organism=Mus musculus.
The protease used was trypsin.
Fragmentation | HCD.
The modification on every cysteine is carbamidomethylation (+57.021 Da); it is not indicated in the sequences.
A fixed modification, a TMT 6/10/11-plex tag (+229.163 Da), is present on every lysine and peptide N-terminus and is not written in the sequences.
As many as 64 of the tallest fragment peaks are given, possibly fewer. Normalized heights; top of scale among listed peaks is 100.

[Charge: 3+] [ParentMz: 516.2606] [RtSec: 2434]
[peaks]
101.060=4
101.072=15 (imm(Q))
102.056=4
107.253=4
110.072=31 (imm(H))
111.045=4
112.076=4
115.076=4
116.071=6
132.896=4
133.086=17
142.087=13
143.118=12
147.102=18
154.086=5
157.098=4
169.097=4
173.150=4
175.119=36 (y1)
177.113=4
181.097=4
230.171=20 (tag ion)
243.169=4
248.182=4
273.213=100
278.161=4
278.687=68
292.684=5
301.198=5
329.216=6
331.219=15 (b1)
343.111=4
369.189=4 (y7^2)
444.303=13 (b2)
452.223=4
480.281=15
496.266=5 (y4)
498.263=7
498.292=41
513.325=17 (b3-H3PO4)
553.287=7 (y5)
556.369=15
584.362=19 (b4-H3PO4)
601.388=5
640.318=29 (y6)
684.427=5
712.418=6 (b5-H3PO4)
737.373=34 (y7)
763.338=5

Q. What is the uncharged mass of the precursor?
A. It comes to 1545.760 Da, via (m/z − 1.00728) × 3.

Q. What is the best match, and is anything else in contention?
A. TIS[Phospho]AQPSGPSHR (high)

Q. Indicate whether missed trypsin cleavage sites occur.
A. None were missed.

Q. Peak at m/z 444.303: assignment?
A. At m/z 444.303 the ion is b2, which denotes the first 2 residues (TI), charge 1+.

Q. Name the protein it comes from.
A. Membrane-associated phosphatidylinositol transfer protein 2 (Pitpnm2, Q6ZPQ6), residues 1282 to 1293.